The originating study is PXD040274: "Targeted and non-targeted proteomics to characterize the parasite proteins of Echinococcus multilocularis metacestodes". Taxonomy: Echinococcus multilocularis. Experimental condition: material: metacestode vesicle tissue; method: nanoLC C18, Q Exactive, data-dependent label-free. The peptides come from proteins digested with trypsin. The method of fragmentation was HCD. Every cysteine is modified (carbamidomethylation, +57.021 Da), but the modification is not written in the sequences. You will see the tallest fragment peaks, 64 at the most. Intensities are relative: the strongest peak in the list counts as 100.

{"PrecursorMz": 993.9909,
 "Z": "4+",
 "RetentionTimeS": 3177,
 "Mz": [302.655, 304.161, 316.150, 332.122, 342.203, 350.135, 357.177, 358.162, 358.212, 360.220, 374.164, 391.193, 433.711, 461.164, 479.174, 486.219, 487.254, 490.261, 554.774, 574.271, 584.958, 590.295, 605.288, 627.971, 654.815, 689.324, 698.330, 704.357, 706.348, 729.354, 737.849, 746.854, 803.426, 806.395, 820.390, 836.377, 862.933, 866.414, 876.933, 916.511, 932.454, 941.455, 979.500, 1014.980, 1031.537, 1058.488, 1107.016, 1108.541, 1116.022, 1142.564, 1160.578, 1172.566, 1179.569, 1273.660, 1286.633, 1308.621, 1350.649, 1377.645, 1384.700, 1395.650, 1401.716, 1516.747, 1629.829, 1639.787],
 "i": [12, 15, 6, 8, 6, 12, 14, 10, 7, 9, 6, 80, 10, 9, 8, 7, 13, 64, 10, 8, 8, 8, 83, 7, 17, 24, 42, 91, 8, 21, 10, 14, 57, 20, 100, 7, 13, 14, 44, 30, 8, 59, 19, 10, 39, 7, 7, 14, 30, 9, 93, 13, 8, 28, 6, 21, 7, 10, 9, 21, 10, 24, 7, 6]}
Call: HLSEYVHIEAESPFIEFSDLLDQIEDLVVDVSER
ID confidence: 99%
Theoretical neutral mass: 3971.9317 Da; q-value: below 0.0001; Order not fixed by the main ion series: H1-V6, S18-D19, E33-R34
Fragment assignments: 304.161 y2; 391.193 y3; 490.261 y4; 605.288 y5; 704.357 y6; 803.426 y7; 916.511 y8; 1031.537 y9; 1160.578 y10; 1273.660 y11; 1401.716 y12; 1516.747 y13; 1629.829 y14; 729.354 b6; 866.414 b7; 433.711 b7++; 979.500 b8; 1108.541 b9; 554.774 b9++; 1179.569 b10; 590.295 b10++; 1308.621 b11; 654.815 b11++; 1395.650 b12; 698.330 b12++; 746.854 b13++; 1639.787 b14; 820.390 b14++; 876.933 b15++; 584.958 b15+++; 941.455 b16++; 627.971 b16+++; 1014.980 b17++; 1116.022 b19++; 1172.566 b20++; 1350.649 b23++; 374.164 y3-NH3; 1142.564 y10-H2O; 1384.700 y12-NH3; 1377.645 b12-H2O; 689.324 b12-H2O++; 737.849 b13-H2O++; 932.454 b16-H2O++; 1107.016 b19-H2O++; 316.150 int(SDL); 332.122 int(FSD-H2O); 342.203 int(DLL); 350.135 int(FSD); 357.177 int(LDQ); 358.162 int(IED); 358.212 int(PFI); 479.174 int(EFSD); 486.219 int(DQIE); 487.254 int(PFIE)